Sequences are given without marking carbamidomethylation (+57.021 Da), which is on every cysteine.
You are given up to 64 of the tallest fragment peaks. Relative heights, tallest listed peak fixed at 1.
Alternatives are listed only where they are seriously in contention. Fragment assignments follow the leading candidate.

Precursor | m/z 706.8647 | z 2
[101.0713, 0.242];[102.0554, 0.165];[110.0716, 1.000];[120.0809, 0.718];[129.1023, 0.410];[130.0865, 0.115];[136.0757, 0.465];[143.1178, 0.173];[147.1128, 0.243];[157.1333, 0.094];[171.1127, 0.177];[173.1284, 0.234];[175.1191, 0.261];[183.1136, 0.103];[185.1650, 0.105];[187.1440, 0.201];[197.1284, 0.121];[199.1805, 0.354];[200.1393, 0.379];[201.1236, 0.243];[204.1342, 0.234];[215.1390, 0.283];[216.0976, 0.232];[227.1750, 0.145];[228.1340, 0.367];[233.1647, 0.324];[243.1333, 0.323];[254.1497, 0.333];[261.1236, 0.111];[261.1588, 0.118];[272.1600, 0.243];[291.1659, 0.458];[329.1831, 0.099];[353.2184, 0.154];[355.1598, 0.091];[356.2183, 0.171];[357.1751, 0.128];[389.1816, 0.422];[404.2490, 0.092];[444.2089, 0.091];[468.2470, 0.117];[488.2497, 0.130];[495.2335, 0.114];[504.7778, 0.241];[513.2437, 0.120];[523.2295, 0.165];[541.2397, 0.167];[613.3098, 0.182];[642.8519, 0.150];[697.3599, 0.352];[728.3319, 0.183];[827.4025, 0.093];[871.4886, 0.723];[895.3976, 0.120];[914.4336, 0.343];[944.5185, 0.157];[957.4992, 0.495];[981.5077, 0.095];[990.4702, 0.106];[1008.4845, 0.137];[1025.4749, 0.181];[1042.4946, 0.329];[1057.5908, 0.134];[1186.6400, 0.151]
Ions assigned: 175.1191 [y1 +R], 613.3098 [y5], 728.3319 [y6 +D], 827.4025 [y7 +V], 914.4336 [y8 +S], 1042.4946 [y9 +Q], 171.1127 [b2 +GL], 272.1600 [b3 +T], 1025.4749 [y9-NH3], 513.2437 [y9-NH3++], 254.1497 [b3-H2O], 353.2184 [b4-H2O], 143.1178 [a2], 329.1831 [TVQ internal], 101.0713 [imm Q], 120.0809 [imm F], 136.0757 [imm Y]
Ranked matches:
* GLTVQSVDYFGAR - 99%
Molecular formula: C63H97N17O20; Calculated monoisotopic mass: 1411.7096 Da; Backbone bonds with an ion: 8 of 12; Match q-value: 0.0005; From protein: ADP-sugar diphosphatase (GL50803_004204, A8BZ21); Position in protein: 51-63

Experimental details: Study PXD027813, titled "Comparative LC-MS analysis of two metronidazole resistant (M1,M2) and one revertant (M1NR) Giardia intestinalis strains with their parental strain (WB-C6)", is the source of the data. The sample was taken from Giardia lamblia ATCC 50803. Trophozoites grown to 80% confluence in TYI-S-33, PBS-washed pellets lysed in octyl glucopyranoside/6 M urea, reduced, alkylated, on-filter trypsin digest; label-free 150 min C18 reversed-phase gradient on Q Exactive Plus Orbitrap. The proteins were cleaved with trypsin. The mass spectrometer used was Q Exactive Plus, with HCD as the fragmentation method.